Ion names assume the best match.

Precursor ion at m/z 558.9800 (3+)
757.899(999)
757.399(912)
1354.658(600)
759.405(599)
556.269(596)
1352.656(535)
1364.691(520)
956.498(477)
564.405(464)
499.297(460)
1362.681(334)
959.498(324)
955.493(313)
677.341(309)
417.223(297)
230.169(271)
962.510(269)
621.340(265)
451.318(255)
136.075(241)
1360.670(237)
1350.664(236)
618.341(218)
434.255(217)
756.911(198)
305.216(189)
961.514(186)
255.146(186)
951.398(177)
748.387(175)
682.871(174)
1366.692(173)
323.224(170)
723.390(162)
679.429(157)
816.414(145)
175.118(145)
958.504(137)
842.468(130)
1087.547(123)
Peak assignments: 451.318 y1; 564.405 y2; 679.429 y3; 621.340 y7++; 434.255 b1; 677.341 b3; 417.223 b4++; 556.269 b6++; 816.414 b4-NH3; 136.075 imm. Y; 305.216 tag ion
Best candidate: (+304.21)-EQN(+0.98)RYDLK(+304.21)
Confidence: 70%
Competing matches: (+304.21)-EQ(+0.98)NRYDLK(+304.21) (20%)
Protein: Gamma-adducin (ADD3, Q9UEY8)
Residues: 510-517
Organism: Homo sapiens

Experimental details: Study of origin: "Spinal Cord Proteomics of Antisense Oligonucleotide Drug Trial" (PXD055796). Material from Homo sapiens was analysed. Conditions of this sample: run type: fraction series; material: spinal cord tissue; extract: high-pH reversed-phase peptide fraction; fraction: 60. Protein cleavage by trypsin. The measurements used Orbitrap Astral as the mass spectrometer and HCD for fragmentation.